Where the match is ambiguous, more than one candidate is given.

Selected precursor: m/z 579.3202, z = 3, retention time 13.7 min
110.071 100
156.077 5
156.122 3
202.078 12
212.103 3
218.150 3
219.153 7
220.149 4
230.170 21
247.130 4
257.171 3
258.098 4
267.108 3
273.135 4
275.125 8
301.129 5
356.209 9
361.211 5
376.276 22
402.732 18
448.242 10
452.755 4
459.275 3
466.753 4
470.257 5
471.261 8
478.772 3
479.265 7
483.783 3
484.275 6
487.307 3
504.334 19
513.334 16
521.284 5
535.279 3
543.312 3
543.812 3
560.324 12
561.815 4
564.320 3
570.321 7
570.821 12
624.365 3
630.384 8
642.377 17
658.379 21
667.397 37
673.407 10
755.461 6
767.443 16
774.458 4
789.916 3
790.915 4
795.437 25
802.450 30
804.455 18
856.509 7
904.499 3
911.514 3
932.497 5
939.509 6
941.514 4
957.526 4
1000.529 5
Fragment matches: [(110.07, "Imm-H"), (667.40, "y3+"), (795.44, "b5+"), (376.28, "y1+"), (230.17, "cleaved tag"), (658.38, "b4+"), (504.33, "y2+"), (402.73, "y4++"), (804.46, "y4+"), (767.44, "a5+"), (448.24, "b2+"), (275.13, "internal HH"), (471.26, "y5++"), (630.38, "a4+"), (932.50, "b6+"), (361.21, "b1+"), (301.13, "internal HY"), (247.13, "internal HH-CO"), (273.14, "internal HY-CO"), (941.51, "y5+"), (466.75, "b6++"), (904.50, "a6+"), (487.31, "y2-NH3+"), (535.28, "b7++")]
Top hit: (+229.16)-MSPLHHHYQK(+229.16) (99%)
PTMs: a TMT 6/10/11-plex tag on the N-terminus and a TMT 6/10/11-plex tag on K10
Elemental formula: C73[13C]8H124N20[15N]2O18S
Monoisotopic mass: 1734.9394 Da
Intensity explained: 60%
Bond coverage: 8 of 9
Precursor neutral mass: 1734.939 Da
Order not shown by the fragments: P3-L4

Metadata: The sample originates from Chryseobacterium sp. P567. Recorded for this sample: strain: WX1; material: cells; time: 24 h; medium: doxycycline degradation medium. Peptides were generated by digestion with trypsin. MS/MS on Orbitrap Exploris 480, fragmentation by HCD.